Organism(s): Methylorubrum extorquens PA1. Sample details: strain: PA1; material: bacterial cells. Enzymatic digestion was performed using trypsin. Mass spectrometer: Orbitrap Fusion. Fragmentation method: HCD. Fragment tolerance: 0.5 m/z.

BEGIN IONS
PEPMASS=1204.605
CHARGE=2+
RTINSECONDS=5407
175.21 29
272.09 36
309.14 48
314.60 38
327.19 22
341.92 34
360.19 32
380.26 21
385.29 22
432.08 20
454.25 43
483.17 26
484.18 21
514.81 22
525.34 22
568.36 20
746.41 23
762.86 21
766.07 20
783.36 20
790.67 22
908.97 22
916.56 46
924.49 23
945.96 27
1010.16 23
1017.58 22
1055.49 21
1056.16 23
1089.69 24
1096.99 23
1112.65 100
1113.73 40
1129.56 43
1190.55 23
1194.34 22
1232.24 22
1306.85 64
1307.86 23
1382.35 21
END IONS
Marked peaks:
y11: 1306.85
y8: 916.56
y2 or b3: 272.09
y1: 175.21
y11 isotope: 1307.86
y3: 385.29
y13-H2O²⁺: 766.07
First choice: AVTEETGATLEYQVGTMIELPR
Match confidence: about even, 60%
Close rivals: other - about even, 40%
Precursor neutral mass: 2407.195 Da